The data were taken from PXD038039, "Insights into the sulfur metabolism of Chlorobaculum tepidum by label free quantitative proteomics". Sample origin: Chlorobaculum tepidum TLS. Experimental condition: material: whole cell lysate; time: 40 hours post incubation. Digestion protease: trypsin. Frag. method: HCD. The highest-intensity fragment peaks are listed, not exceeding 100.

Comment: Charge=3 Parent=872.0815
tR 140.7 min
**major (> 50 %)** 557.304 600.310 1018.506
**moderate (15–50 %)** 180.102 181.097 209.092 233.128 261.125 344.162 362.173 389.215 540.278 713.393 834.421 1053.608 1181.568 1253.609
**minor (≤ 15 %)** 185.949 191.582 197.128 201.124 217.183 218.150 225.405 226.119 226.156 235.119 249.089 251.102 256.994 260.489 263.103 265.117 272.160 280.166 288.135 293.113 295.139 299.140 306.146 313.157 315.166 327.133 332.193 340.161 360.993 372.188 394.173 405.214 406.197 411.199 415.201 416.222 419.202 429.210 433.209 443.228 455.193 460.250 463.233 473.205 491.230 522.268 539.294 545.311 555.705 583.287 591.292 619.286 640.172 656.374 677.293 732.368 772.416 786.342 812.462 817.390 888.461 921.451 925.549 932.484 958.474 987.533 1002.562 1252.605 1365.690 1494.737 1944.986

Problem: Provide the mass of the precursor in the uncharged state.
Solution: 2613.223 Da, i.e. (m/z − 1.00728) × 3.

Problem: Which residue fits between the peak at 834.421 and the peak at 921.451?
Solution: Here the gap is 87.030, a match for serine (S) with its residue mass of 87.032.

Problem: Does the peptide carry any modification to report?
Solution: Yes, record oxidation on M2.

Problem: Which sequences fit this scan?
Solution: LM(+15.99)TAVFDYYELAYPSPHPSPSGR - 0.99

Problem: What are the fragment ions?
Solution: 1018.51 -> y10, 600.31 -> y6, 261.13 -> b2, 344.16 -> b3-H2O, 233.13 -> a2, 1181.57 -> y11, 362.17 -> b3, 1253.61 -> y12 iso1, 834.42 -> y8, 1252.61 -> y12, 1365.69 -> y13, 433.21 -> b4, 1494.74 -> y14, 921.45 -> y9, 406.20 -> internal-YEL, 415.20 -> b4-H2O, 591.29 -> y11++, 416.22 -> y4, 583.29 -> y6-NH3, 197.13 -> b2-CH4SO, 419.20 -> internal-PSPH, 405.21 -> a4, 272.16 -> internal-TAV, 817.39 -> y8-NH3

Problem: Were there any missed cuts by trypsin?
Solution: No, none.